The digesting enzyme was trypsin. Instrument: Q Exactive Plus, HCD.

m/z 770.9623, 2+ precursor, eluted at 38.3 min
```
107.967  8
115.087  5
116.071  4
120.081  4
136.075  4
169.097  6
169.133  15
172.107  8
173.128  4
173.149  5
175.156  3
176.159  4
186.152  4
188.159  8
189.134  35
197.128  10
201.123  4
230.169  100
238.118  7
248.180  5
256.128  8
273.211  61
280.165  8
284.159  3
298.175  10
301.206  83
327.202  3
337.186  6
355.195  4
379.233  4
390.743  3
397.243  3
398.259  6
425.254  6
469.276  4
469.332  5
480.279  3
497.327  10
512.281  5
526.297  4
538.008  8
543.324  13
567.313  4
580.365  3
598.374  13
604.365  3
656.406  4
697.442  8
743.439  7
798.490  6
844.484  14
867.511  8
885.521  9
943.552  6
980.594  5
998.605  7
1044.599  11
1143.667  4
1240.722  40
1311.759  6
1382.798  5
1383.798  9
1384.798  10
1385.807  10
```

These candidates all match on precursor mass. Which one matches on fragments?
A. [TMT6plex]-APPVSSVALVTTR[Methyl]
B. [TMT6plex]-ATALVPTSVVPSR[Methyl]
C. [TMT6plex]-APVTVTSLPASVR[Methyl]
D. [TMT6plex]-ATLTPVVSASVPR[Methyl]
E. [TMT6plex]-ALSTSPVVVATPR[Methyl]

Option C: [TMT6plex]-APVTVTSLPASVR[Methyl]. Count the b and y ions that match: 6 for A, 3 for B, 17 for C, 5 for D and 5 for E.

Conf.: strong
Identified fragments: 169.097: internal-PA; 169.133: internal-PV-CO; 172.107: y1-NH3; 173.128: internal-VT-CO; 189.134: y1; 197.128: internal-PV; 201.123: internal-VT; 230.169: tag ion; 238.118: internal-PAS-H2O; 256.128: internal-PAS; 273.211: a1; 280.165: internal-PVT-H2O; 298.175: internal-PVT; 301.206: b1; 355.195: internal-PASV; 397.243: internal-PVTV; 398.259: b2; 469.332: a3; 497.327: b3; 526.297: y5-NH3; 543.324: y5; 580.365: b4-H2O; 598.374: b4; 656.406: y6; 697.442: b5; 743.439: y7; 798.490: b6; 844.484: y8; 867.511: b7-H2O; 885.521: b7; 943.552: y9; 980.594: b8-H2O; 998.605: b8; 1044.599: y10; 1143.667: y11; 1240.722: y12